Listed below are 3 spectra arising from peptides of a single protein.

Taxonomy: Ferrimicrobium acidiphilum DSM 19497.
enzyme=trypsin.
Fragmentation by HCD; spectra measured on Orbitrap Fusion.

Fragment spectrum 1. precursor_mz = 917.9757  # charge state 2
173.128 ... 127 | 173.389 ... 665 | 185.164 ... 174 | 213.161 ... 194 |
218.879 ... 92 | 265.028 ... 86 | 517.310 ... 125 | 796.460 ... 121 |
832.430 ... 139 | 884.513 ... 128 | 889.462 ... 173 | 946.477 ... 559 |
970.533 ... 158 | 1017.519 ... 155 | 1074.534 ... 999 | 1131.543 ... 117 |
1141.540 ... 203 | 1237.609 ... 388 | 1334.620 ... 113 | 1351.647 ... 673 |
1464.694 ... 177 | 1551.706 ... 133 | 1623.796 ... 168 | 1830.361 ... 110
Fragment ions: y5 at 517.310; y7 at 832.430; y9 at 946.477; y10 at 1017.519; y11 at 1074.534; y12 at 1237.609; y13 at 1351.647; y14 at 1464.694; b2 at 213.161; b9 at 889.462; y13-NH3 at 1334.620; a2 at 185.164
Call: VLASLNYGAGGWEAATVR - 99%

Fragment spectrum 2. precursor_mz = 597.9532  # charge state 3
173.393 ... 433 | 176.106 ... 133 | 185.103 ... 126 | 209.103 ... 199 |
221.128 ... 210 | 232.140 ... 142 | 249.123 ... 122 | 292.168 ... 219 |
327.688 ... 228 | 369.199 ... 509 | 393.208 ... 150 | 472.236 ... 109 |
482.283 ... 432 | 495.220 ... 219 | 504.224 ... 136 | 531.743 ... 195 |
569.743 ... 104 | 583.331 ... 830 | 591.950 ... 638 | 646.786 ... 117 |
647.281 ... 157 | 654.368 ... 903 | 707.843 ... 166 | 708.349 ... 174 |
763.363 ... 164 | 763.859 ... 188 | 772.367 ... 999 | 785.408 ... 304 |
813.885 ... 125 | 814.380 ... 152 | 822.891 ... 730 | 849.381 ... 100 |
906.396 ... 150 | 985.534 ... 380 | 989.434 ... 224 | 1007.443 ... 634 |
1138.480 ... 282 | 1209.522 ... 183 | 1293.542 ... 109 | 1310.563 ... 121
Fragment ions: y2 at 232.140; y3 at 369.199; y3(2+) at 185.103; y4 at 482.283; y5 at 583.331; y5(2+) at 292.168; y6 at 654.368; y6(2+) at 327.688; y7 at 785.408; y7(2+) at 393.208; y13(2+) at 707.843; y13(3+) at 472.236; y14(2+) at 772.367; y15(2+) at 822.891; b2 at 249.123; b7 at 849.381; b8 at 906.396; b9 at 1007.443; b9(2+) at 504.224; b10 at 1138.480; b10(2+) at 569.743; b11 at 1209.522; b12 at 1310.563; y14-H2O(2+) at 763.363; y14-NH3(2+) at 763.859; y15-H2O(2+) at 813.885; y15-NH3(2+) at 814.380; b9-H2O at 989.434; b9-H2O(2+) at 495.220; b12-NH3 at 1293.542; b12-H2O(2+) at 646.786; a2 at 221.128; precursor-H2O(3+) at 591.950; y13(2+) 13C at 708.349
Call: FTEERGEGTMATIHGR - 99%

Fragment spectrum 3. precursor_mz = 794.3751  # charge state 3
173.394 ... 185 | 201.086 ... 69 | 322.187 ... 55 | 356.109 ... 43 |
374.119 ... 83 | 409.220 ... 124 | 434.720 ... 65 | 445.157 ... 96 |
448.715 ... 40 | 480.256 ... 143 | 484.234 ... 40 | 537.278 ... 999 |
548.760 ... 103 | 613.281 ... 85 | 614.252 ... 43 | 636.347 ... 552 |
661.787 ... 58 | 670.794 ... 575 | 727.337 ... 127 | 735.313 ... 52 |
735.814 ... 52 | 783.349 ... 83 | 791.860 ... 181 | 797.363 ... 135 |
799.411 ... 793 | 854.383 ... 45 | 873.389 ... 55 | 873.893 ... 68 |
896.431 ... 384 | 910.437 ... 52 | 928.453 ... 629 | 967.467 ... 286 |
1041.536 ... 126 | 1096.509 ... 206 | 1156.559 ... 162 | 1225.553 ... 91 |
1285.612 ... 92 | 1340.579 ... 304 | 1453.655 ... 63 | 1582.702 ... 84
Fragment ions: y2 at 322.187; y3 at 409.220; y4 at 480.256; y5 at 537.278; y6 at 636.347; y7 at 799.411; y8 at 928.453; y9 at 1041.536; y10 at 1156.559; y11 at 1285.612; b7 at 797.363; b8 at 896.431; b8(2+) at 448.715; b9 at 967.467; b9(2+) at 484.234; b10 at 1096.509; b10(2+) at 548.760; b11 at 1225.553; b11(2+) at 613.281; b12 at 1340.579; b12(2+) at 670.794; b13 at 1453.655; b13(2+) at 727.337; b14 at 1582.702; b14(2+) at 791.860; b15(2+) at 873.389; y8-H2O at 910.437; b12-H2O(2+) at 661.787; b14-NH3(2+) at 783.349; int. AE at 201.086; int. EED-H2O at 356.109; int. EED at 374.119; int. AEED at 445.157; b15(2+) 13C at 873.893
Call: IAAHQM[Oxidation]EVAEEDLEYVGASFR - 99%

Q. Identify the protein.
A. Carbon monoxide dehydrogenase large chain (cutL1, A0A0D8FW69).

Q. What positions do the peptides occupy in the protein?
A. FTEERGEGTMATIHGR (284-299), VLASLNYGAGGWEAATVR (477-494), IAAHQMEVAEEDLEYVGASFR (576-596).

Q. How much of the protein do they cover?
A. Coverage = 55/792 residues = 7%.